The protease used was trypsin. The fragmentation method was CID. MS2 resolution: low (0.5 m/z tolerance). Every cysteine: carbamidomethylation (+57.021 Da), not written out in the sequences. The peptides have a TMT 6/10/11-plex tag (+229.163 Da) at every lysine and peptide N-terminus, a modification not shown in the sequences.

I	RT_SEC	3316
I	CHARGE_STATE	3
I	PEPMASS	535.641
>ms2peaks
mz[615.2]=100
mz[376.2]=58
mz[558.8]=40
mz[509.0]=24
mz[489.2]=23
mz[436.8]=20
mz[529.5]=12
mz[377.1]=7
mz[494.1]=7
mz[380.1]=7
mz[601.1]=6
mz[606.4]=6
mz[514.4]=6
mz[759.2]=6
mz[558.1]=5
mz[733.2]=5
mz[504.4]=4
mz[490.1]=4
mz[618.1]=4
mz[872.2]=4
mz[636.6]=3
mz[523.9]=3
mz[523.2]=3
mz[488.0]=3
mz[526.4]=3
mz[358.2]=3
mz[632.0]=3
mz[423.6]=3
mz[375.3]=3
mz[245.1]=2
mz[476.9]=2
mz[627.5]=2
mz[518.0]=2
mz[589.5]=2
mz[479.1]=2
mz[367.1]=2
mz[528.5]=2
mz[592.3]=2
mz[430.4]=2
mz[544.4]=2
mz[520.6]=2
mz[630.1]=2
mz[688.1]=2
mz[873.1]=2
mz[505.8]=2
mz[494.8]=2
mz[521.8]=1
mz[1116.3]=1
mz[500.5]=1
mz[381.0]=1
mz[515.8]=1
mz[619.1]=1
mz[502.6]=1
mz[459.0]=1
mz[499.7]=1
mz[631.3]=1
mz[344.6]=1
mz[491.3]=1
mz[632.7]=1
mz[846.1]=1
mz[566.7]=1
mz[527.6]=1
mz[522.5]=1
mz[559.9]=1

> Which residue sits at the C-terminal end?
K (lysine).

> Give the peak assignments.
- 376.2: y(1)
- 489.2: y(2)
- 245.1: y(2)²⁺
- 618.1: y(3)
- 733.2: y(4)
- 367.1: y(4)²⁺
- 423.6: y(5)²⁺
- 509.0: y(7)²⁺
- 759.2: b(5)
- 380.1: b(5)²⁺
- 872.2: b(6)
- 436.8: b(6)²⁺
- 494.1: b(7)²⁺
- 558.8: b(8)²⁺
- 615.2: b(9)²⁺
- 529.5: precursor-H2O³⁺
- 377.1: y(1) isotope
- 490.1: y(2) isotope
- 619.1: y(3) isotope
- 873.1: b(6) isotope

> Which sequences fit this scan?
1. ACQVALDEIK 99%

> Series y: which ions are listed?
y1, y2, y3, y4, y5 and y7.

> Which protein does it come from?
Brefeldin A-inhibited guanine nucleotide-exchange protein 2 (Arfgef2, A2A5R2), residues 35 to 44.

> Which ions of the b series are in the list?
b5, b6, b7, b8 and b9.